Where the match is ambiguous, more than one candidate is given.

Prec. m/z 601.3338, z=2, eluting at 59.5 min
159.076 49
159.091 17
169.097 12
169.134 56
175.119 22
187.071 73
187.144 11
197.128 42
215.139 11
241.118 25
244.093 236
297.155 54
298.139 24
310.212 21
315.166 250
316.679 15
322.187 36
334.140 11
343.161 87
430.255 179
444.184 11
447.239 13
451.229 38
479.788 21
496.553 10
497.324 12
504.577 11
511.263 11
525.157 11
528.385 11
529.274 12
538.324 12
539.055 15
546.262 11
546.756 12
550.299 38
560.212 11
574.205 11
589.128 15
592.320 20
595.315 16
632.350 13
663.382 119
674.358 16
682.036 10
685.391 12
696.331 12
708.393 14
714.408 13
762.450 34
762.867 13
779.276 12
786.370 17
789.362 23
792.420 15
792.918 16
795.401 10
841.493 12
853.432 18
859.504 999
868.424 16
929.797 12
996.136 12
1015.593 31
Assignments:
159.08,a2
169.13,int(VP-CO)
175.12,y1
187.07,b2
197.13,int(VP)
244.09,b3
310.21,int(PVL)
315.17,a4
322.19,y2
343.16,b4
430.26,y7^2
451.23,y3
479.79,y8^2
538.32,int(PVLVE)
550.30,y4
663.38,y5
685.39,int(PVLVEF)
762.45,y6
841.49,y7-H2O
859.50,y7
1015.59,y9
Best match: GEGVPVLVEFR
Confidence: 0.99
Mods: none
Formula: C55H88N14O16
Theoretical neutral mass: 1200.6503 Da
Bonds covered: 9 of 10
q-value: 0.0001
Residues the ladder does not order: G1-E2

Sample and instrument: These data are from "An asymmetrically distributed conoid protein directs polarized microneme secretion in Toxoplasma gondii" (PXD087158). This one is from Toxoplasma gondii ME49. The enzyme used for digestion was trypsin.